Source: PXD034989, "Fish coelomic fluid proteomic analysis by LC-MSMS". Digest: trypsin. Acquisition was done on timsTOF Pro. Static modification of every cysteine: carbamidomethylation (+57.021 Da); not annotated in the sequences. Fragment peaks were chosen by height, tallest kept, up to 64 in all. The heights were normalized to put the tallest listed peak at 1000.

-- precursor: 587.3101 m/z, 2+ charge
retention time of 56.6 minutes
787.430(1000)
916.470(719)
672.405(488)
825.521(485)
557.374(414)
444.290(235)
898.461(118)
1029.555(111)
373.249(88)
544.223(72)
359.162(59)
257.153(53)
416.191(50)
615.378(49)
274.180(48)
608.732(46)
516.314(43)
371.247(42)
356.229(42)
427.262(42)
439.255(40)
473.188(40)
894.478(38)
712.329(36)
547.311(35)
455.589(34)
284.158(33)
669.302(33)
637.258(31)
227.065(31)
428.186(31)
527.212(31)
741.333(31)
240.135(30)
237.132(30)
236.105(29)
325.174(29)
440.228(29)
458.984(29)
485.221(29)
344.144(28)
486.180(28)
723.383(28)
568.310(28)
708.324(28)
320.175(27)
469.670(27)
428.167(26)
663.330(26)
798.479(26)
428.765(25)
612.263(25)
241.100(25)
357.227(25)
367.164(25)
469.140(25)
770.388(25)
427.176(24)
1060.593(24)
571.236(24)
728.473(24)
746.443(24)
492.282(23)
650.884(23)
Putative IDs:
* GSLEDDLAVVR [99%]
Mods: none
Molecular formula: C49H84N14O19
Calculated monoisotopic mass: 1172.6037 Da
Precursor mass error: +1.6 ppm
Share of listed intensity explained: 61%
Backbone bonds with an ion: 7 of 10
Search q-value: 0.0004
Stretches of unproven order: G1-S2, V9-R11
What each peak is: y7 (787.43), y8 (916.47), y6 (672.41), y5 (557.37), y4 (444.29), y8-H2O (898.46), y9 (1029.56), y3 (373.25), y3-NH3 (356.23), y4-NH3 (427.26), LEDD internal (473.19), b3-H2O (240.14), DDL internal (344.14)